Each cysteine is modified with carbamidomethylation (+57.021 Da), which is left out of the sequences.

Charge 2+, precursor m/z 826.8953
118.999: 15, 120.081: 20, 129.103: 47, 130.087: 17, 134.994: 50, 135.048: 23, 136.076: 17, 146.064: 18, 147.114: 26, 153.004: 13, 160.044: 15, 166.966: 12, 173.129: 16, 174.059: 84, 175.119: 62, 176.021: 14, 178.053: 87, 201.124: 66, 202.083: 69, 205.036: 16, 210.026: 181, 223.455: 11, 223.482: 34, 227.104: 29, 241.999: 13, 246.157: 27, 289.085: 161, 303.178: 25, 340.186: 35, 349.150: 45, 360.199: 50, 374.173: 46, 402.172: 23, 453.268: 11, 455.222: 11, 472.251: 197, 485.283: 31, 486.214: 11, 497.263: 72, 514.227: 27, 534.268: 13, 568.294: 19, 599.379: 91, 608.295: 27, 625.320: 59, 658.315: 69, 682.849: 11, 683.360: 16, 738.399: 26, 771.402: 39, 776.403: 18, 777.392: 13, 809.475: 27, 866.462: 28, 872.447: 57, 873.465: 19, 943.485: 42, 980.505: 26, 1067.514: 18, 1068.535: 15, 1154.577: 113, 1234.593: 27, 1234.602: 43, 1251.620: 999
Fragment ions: 175.119 y1 +R; 303.178 y2 +Q; 360.199 y3 +G; 497.263 y4 +H; 625.320 y5 +Q; 738.399 y6 +I; 866.462 y7 +Q; 980.505 y8 +N; 534.268 y9^2 +S; 1154.577 y10 +S; 1251.620 y11 +P; 682.849 y12^2 +I; 174.059 b1 +(ac)-M; 289.085 b2 +D; 402.172 b3 +I; 608.295 y5-NH3; 1234.593 y11-NH3; 146.064 a1; 374.173 a3; 202.083 internal SN; 514.227 internal PSSNQ
Proposed peptides:
- (ac)-MDIPSSNQIQHGQR | confident, 99%
Modified residues: acetylation on the N-terminus | Calculated monoisotopic mass: 1651.7737 Da | Precursor error: +1.4 ppm | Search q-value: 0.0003 | Source protein: Vacuolar cation-transporting ATPase YPK9 (YPK9, Q12697) | Protein positions: 1-14 | Neutral mass: 1651.776 Da

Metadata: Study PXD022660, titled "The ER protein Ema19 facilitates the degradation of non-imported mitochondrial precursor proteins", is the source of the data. The study's record names Chlamydomonas reinhardtii and Saccharomyces cerevisiae. Experimental condition: material: cell lysate; medium: full medium with 2% glucose; extract: GFP-Trap co-immunoprecipitation, on-bead tryptic digest. The protease here was trypsin. Spectrometer: Q Exactive HF. Note that fragments of known charge are reported as if singly charged.